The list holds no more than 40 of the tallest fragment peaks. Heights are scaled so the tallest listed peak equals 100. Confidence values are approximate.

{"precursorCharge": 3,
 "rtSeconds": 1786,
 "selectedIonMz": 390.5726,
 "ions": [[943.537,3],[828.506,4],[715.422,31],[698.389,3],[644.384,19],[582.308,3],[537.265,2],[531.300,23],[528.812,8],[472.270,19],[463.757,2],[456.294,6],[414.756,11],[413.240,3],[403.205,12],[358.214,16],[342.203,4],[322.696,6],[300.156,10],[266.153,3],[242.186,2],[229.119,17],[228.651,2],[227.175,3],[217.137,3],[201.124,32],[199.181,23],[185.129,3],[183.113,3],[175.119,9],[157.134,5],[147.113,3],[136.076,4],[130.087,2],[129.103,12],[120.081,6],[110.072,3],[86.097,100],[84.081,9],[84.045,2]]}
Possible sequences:
1. LLDALEARLR (0.99)
Modified residues: none; Calculated mass: 1168.6928 Da; Share of listed intensity explained: 66%; Cleavages seen: 6 of 9; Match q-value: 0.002; Observed mass: 1168.696 Da
Fragment ions: y1 +R = 175.119, y5 = 644.384, y5^2 = 322.696, y7 +AL = 828.506, y7^2 = 414.756, y8 +D = 943.537, y8^2 = 472.270, y9^2 +L = 528.812, b2 +LL = 227.175, b3 +D = 342.203, b4 +A = 413.240, y8-17^2 = 463.757, a2 = 199.181, internal AL-28 = 157.134, internal AL = 185.129, internal LD-28 = 201.124, internal LD = 229.119, internal LDA = 300.156, imm. E-18 = 84.045, imm. L/I = 86.097

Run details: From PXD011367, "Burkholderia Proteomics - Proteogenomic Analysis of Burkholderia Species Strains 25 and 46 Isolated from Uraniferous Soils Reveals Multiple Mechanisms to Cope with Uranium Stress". Sample species: Burkholderia sp. H5.7(2011). Experimental condition: strain: SRS-46; genome: SAMN08567954; material: cells; treatment: untreated (no uranium); dose: 0 µM uranium; time: 1 day; medium: 4 M medium with 0.04% yeast extract. Digest: trypsin. Mass spectrometer: Q Exactive.